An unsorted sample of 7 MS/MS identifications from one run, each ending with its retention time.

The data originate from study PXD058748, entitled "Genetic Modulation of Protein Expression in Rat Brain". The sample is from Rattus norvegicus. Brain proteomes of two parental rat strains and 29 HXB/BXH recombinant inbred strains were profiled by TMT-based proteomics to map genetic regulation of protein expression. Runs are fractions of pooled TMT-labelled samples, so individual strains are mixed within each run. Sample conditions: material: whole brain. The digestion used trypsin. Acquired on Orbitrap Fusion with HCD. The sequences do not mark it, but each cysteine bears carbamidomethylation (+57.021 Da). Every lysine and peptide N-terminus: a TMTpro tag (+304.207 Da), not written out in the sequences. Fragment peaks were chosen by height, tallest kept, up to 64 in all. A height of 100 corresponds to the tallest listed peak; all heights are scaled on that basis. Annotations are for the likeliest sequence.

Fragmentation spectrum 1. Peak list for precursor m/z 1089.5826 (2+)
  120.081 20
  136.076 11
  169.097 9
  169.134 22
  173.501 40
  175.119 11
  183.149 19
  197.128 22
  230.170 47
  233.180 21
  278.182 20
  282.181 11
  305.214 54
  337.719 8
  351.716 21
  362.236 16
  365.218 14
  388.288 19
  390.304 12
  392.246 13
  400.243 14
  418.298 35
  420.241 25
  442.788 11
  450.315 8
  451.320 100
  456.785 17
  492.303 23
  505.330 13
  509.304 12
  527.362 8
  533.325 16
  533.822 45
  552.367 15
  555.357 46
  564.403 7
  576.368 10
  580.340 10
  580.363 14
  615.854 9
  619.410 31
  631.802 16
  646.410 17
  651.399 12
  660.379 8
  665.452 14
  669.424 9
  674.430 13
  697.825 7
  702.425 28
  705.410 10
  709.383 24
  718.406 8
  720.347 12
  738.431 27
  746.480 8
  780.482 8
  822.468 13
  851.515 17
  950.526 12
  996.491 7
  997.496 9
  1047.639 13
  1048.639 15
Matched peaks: 451.320 -> y1, 552.367 -> y2, 665.452 -> y3, 780.482 -> y4, 362.236 -> b1, 509.304 -> b2, 580.340 -> b3, 709.383 -> b4, 822.468 -> b5, 950.526 -> b6, 120.081 -> immonium F, 305.214 -> tag ion
First choice: GFAELQTDMTDLTK
How sure: 0.99
RT (min): 92.1

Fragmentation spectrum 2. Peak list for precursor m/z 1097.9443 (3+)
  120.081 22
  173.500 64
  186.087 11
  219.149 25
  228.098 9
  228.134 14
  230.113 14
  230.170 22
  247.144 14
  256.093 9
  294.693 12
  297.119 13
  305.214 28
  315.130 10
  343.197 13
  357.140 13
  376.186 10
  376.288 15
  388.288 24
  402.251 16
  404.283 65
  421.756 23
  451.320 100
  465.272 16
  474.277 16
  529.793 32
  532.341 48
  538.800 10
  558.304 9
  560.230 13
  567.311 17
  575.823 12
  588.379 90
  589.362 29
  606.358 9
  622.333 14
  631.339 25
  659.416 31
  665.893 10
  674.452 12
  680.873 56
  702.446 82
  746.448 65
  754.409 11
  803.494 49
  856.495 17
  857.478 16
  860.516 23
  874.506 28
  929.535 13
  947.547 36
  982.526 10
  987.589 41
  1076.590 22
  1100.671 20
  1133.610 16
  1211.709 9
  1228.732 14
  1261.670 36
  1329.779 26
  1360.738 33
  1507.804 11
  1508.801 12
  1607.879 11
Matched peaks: 451.320 -> y1, 588.379 -> y2, 294.693 -> y2++, 659.416 -> y3, 746.448 -> y4, 874.506 -> y5, 987.589 -> y6, 1100.671 -> y7, 1228.732 -> y8, 1329.779 -> y9, 404.283 -> b1, 532.341 -> b2, 589.362 -> b3, 702.446 -> b4, 803.494 -> b5, 860.516 -> b6, 947.547 -> b7, 1076.590 -> b8, 1133.610 -> b9, 1261.670 -> b10, 1360.738 -> b11, 1507.804 -> b12, 856.495 -> y5-H2O, 857.478 -> y5-NH3, 1211.709 -> y8-NH3, 606.358 -> y8-NH3++, 929.535 -> b7-H2O, 376.288 -> a1, 674.452 -> a4, 186.087 -> int QG, 219.149 -> int VF-CO, 228.134 -> int QV, 230.113 -> int TQ, 247.144 -> int VF, 297.119 -> int EGQ-H2O, 315.130 -> int EGQ, 343.197 -> int ITQ, 376.186 -> int FVE, 120.081 -> immonium F, 305.214 -> tag ion, 1508.801 -> b12 M+1
First choice: VQGLTGSEGQVFVENITQLLQSAHK
How sure: 0.99
RT (min): 102.4

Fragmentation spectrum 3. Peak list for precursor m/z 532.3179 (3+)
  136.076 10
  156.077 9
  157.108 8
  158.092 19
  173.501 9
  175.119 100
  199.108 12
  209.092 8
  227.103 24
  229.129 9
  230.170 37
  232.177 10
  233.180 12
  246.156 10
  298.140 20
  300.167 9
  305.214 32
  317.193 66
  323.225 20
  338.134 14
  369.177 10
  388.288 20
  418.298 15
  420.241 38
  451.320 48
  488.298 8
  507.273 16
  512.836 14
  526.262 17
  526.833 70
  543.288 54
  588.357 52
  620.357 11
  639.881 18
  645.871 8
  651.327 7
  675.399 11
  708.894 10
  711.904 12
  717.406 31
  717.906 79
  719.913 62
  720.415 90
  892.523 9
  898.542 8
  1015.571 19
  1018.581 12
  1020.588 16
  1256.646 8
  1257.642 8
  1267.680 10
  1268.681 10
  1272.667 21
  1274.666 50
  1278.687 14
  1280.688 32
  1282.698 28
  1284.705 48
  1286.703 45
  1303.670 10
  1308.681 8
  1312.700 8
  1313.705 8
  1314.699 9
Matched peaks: 175.119 -> y1, 246.156 -> y2, 317.193 -> y3, 543.288 -> y5, 488.298 -> y6++, 588.357 -> y8++, 420.241 -> b1, 507.273 -> b2, 620.357 -> b3, 526.833 -> b4++, 639.881 -> b6++, 675.399 -> b7++, 157.108 -> y1-H2O, 158.092 -> y1-NH3, 229.129 -> y2-NH3, 300.167 -> y3-NH3, 526.262 -> y5-NH3, 298.140 -> int PEA, 369.177 -> int PEAA, 305.214 -> tag ion
First choice: DSLKPEAAR
How sure: 0.99
RT (min): 24.4

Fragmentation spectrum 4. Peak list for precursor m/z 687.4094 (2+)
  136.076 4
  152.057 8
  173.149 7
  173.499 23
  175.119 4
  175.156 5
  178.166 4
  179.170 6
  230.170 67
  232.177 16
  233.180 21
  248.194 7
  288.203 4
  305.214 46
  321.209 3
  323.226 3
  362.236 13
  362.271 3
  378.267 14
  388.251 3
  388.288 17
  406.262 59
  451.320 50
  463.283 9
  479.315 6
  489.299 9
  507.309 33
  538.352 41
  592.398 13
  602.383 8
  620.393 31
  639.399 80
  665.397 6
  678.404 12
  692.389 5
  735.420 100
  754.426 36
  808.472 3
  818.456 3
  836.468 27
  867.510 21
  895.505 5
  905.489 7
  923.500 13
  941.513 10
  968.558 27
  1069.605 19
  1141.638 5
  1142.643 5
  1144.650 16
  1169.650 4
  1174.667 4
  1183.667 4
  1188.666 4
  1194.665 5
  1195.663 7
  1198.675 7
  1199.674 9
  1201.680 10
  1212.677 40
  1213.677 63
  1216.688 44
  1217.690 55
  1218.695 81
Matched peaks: 451.320 -> y1, 538.352 -> y2, 639.399 -> y3, 754.426 -> y4, 867.510 -> y5, 968.558 -> y6, 406.262 -> b1, 507.309 -> b2, 620.393 -> b3, 735.420 -> b4, 836.468 -> b5, 923.500 -> b6, 489.299 -> b2-H2O, 602.383 -> b3-H2O, 818.456 -> b5-H2O, 905.489 -> b6-H2O, 378.267 -> a1, 479.315 -> a2, 592.398 -> a3, 808.472 -> a5, 895.505 -> a6, 678.404 -> precursor-H2O++, 305.214 -> tag ion
First choice: TTLDTSK
How sure: 0.99
RT (min): 26.3

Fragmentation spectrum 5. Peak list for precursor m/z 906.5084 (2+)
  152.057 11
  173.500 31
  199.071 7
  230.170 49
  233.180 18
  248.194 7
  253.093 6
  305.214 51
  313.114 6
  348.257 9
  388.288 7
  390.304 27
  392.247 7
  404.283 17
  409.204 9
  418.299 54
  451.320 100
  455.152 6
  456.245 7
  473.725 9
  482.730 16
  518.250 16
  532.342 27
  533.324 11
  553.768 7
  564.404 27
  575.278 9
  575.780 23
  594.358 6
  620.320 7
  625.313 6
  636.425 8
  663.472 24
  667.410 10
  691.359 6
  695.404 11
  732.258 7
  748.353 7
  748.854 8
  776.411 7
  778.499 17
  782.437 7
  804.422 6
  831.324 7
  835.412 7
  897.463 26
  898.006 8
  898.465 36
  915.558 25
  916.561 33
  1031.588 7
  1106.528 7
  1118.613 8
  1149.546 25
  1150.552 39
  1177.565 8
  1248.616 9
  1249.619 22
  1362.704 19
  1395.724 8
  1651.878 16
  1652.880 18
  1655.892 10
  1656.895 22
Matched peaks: 451.320 -> y1, 564.404 -> y2, 663.472 -> y3, 778.499 -> y4, 915.558 -> y5, 418.299 -> b1, 532.342 -> b2, 695.404 -> b3, 782.437 -> b4, 897.463 -> b5, 1149.546 -> b7, 575.278 -> b7++, 1248.616 -> b8, 390.304 -> a1, 667.410 -> a3, 455.152 -> int SDHD, 305.214 -> tag ion
First choice: LNYSDHDVIK
How sure: 0.99
RT (min): 45.4

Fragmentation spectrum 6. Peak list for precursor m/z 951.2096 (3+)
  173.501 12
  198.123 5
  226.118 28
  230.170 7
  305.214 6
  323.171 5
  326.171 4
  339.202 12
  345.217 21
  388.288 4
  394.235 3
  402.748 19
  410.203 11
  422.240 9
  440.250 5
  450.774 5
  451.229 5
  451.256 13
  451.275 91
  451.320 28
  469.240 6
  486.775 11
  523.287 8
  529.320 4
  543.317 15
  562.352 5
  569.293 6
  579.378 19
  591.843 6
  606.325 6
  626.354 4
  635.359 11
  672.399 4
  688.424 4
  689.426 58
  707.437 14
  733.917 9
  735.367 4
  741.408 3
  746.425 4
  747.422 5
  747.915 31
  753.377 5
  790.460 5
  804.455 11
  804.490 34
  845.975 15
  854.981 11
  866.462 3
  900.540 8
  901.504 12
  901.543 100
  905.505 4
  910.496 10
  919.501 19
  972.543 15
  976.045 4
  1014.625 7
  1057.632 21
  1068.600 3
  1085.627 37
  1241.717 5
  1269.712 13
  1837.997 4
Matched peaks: 451.320 -> y1, 579.378 -> y2, 707.437 -> y3, 804.490 -> y4, 402.748 -> y4++, 901.543 -> y5, 451.275 -> y5++, 1014.625 -> y6, 689.426 -> b3, 345.217 -> b3++, 901.504 -> b5, 451.256 -> b5++, 972.543 -> b6, 486.775 -> b6++, 1085.627 -> b7, 543.317 -> b7++, 591.843 -> b8++, 1269.712 -> b9, 635.359 -> b9++, 747.915 -> b11++, 804.455 -> b12++, 854.981 -> b13++, 1837.997 -> b14, 919.501 -> b14++, 976.045 -> b15++, 562.352 -> y2-NH3, 394.235 -> y4-NH3++, 672.399 -> b3-NH3, 1068.600 -> b7-NH3, 626.354 -> b9-H2O++, 845.975 -> b13-H2O++, 910.496 -> b14-H2O++, 1057.632 -> a7, 1241.717 -> a9, 198.123 -> int PQ-CO, 226.118 -> int PQ, 323.171 -> int PPQ, 326.171 -> int LDP, 339.202 -> int PQL, 410.203 -> int PSPQ, 440.250 -> int PQLT, 451.229 -> int PPQQ, 523.287 -> int PSPQL, 569.293 -> int PQLTE, 305.214 -> tag ion
First choice: RLDPDAIPSPQLTELPPQQK
How sure: 0.99
RT (min): 75.7

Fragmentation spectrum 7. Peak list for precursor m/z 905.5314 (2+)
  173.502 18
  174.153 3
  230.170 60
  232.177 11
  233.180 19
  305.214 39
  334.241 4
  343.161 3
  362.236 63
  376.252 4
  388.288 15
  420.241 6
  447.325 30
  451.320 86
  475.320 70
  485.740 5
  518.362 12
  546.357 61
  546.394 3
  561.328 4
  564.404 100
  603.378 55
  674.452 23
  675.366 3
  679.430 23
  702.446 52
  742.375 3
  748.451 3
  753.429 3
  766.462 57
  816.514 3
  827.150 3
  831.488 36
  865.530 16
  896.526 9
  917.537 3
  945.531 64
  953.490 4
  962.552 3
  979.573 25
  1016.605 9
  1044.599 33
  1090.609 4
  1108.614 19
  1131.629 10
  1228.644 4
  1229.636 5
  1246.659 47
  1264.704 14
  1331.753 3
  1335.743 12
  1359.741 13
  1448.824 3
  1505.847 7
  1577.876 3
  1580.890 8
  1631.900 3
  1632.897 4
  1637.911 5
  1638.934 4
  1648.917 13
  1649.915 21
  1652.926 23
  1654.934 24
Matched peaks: 451.320 -> y1, 564.404 -> y2, 679.430 -> y3, 766.462 -> y4, 865.530 -> y5, 979.573 -> y6, 1108.614 -> y7, 1264.704 -> y9, 1335.743 -> y10, 1448.824 -> y11, 362.236 -> b1, 475.320 -> b2, 546.357 -> b3, 603.378 -> b4, 702.446 -> b5, 831.488 -> b6, 945.531 -> b7, 1044.599 -> b8, 1131.629 -> b9, 1246.659 -> b10, 1359.741 -> b11, 546.394 -> y2-H2O, 748.451 -> y4-H2O, 962.552 -> y6-NH3, 1090.609 -> y7-H2O, 1228.644 -> b10-H2O, 1229.636 -> b10-NH3, 334.241 -> a1, 447.325 -> a2, 518.362 -> a3, 674.452 -> a5, 917.537 -> a7, 1016.605 -> a8, 1331.753 -> a11, 896.526 -> precursor-H2O++, 343.161 -> int VEN, 305.214 -> tag ion
First choice: GLAGVENVSDLK
How sure: 0.99
RT (min): 68.1